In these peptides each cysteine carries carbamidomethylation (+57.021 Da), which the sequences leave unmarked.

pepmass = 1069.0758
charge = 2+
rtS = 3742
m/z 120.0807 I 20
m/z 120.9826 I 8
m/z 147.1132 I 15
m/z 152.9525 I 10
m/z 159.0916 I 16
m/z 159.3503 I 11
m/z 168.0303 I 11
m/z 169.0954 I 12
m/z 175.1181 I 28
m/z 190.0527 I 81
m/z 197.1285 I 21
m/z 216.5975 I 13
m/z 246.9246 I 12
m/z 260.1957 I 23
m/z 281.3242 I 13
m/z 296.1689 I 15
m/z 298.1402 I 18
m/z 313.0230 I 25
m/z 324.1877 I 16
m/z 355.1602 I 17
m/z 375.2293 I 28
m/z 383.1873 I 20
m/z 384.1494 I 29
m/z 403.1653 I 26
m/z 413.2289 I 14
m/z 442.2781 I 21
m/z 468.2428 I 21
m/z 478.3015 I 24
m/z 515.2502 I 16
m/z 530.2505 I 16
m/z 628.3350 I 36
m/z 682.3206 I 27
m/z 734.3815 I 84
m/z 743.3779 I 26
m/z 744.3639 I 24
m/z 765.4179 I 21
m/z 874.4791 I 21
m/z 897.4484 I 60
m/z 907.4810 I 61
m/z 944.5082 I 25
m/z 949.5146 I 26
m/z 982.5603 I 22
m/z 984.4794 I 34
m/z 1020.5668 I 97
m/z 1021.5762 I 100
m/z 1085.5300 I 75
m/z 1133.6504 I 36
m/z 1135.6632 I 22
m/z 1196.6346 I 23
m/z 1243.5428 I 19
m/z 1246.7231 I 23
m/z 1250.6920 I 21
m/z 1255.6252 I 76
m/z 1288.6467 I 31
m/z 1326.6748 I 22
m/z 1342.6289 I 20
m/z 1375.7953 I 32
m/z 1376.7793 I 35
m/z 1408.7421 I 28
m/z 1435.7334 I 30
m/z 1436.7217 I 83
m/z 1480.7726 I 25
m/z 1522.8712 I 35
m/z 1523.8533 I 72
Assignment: VDQGTLFELILAANYLDIK picked at isotope +1
ID confidence: 50%
Runners-up: VDQ(+0.98)GTLFELILAANYLDIK (40%)
Either deamidation, or the instrument picked a heavier isotope.
Protein match: S-phase kinase-associated protein 1 (SKP1, P63208)
Neutral mass: 2136.137 Da (M+1 peak)
Fragment annotation, taking the likeliest candidate: y9 isotope at 1021.5762; y9 at 1020.5668; y8 at 907.4810; y10 at 1133.6504; y13 at 1522.8712; y12 at 1375.7953; y3 at 375.2293; b7-H2O at 743.3779; b7-NH3 at 744.3639; y11 at 1246.7231; y2 at 260.1957; y6 at 765.4179; imm. F at 120.0807; y1 at 147.1132

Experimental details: Species of origin: Homo sapiens. Cleavage enzyme: trypsin. Fragment ions were generated by HCD.